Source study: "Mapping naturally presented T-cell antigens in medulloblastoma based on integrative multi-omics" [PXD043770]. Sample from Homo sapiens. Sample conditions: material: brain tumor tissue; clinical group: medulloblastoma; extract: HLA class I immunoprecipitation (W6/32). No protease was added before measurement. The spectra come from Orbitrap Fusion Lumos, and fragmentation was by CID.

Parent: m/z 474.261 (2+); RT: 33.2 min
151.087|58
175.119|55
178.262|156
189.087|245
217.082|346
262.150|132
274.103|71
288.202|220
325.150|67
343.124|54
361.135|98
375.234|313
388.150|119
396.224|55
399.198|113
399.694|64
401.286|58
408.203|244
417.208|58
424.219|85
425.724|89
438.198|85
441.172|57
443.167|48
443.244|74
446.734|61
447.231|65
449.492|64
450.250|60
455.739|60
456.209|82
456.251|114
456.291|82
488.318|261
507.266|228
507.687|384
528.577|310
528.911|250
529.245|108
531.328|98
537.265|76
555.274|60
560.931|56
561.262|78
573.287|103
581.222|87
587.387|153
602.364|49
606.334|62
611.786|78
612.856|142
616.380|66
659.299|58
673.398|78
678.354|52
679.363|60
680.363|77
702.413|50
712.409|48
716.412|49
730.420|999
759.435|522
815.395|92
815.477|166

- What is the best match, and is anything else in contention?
  STGDIVISR
Confidence in the match: 99%
Could also be: none

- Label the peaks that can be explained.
  759.435 (y7), 375.234 (y3), 189.087 (b2), 587.387 (y5), 262.150 (y2), 573.287 (b6), 361.135 (b4), 456.209 (b5-H2O), 456.291 (y4-H2O), 274.103 (int TGD), 555.274 (b6-H2O), 175.119 (y1), 343.124 (b4-H2O), 702.413 (y6)

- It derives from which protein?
  Protocadherin Fat 4 (FAT4, Q6V0I7), residues 2823 to 2831.